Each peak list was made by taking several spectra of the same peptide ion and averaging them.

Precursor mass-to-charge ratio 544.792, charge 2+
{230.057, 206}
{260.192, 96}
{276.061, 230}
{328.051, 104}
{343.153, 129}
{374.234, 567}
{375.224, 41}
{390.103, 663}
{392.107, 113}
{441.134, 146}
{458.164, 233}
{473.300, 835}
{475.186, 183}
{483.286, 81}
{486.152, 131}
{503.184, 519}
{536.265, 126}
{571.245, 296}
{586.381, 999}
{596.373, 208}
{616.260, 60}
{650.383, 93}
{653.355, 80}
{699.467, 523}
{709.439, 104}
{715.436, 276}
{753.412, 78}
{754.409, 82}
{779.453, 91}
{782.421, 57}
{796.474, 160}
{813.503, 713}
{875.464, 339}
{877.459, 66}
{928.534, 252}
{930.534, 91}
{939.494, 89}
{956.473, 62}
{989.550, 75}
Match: C[+57.0215]DNLLVNLK [99%]
Modifications: carbamidomethylation on C1
Chemical formula: C46H81N13O15S
Intensity explained: 67%
Bonds covered: 7 of 8
Order taken from the database: L8-K9
Interpreted peaks:
{230.057, 206} unknown
{260.192, 96} y2
{276.061, 230} b2
{328.051, 104} unknown
{343.153, 129} int(DNL)
{374.234, 567} y3
{375.224, 41} unknown
{390.103, 663} b3
{392.107, 113} unknown
{441.134, 146} unknown
{458.164, 233} unknown
{473.300, 835} y4
{475.186, 183} a4
{483.286, 81} unknown
{486.152, 131} b4-NH3
{503.184, 519} b4
{536.265, 126} precursor-NH3 2+
{571.245, 296} unknown
{586.381, 999} y5
{596.373, 208} unknown
{616.260, 60} b5
{650.383, 93} unknown
{653.355, 80} unknown
{699.467, 523} y6
{709.439, 104} unknown
{715.436, 276} unknown
{753.412, 78} unknown
{754.409, 82} unknown
{779.453, 91} unknown
{782.421, 57} unknown
{796.474, 160} y7-NH3
{813.503, 713} y7
{875.464, 339} unknown
{877.459, 66} unknown
{928.534, 252} y8
{930.534, 91} unknown
{939.494, 89} unknown
{956.473, 62} unknown
{989.550, 75} unknown

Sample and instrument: Material from Zea mays was analysed. Fragmentation method: CID.